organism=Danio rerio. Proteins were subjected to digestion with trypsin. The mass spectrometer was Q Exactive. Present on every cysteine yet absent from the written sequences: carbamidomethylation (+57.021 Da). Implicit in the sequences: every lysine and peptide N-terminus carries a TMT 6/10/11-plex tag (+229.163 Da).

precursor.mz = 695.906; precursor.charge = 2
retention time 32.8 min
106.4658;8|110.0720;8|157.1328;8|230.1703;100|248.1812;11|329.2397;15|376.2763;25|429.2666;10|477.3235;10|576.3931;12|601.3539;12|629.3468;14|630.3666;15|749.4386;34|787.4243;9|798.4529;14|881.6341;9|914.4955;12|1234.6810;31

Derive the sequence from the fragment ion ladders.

Neutral precursor mass: 1389.797 Da, from m/z 695.906 at charge 2+.

y series, read from the C-terminus, starting from water plus a proton (19.018):
y1 376.2763: +357.2585 = K(+229.16)
y2 477.3235: +101.0472 = T
y3 576.3931: +99.0696 = V
Mass difference, last y ion to MH+: 814.41 = an unresolved gap

b series, N-terminal end first, starting from the mass of a proton (1.007):
b1 329.2397: +328.2324 = V with the terminal +229.16
b ion 629.3468: +300.1071 = tentatively H + Y, or N + W, order unknown
b ion 914.4955: +285.1487 = tentatively E + R, or V + W, order unknown
The whole peptide (MH+ - H2O) lies 458.30 above the last b ion, matching tentatively K(+229.16) + T, order unknown

Between the cleavages of b 629.3468 and y 576.3931, by the precursor mass: 186.07 = W

Combined: V(300.1071 Da)WVTK. These steps give only the mass of each gap.

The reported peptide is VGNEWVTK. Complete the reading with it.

300.1071 = GNE (calculated 300.107)
Whole peptide: calculated 1389.802 Da, measured 1389.797.

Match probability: 99%
Ions assigned:
whole tag	230.1703
y1	376.2763
b1	329.2397
b4	629.3468
b6	914.4955
y3	576.3931
a4	601.3539
y2	477.3235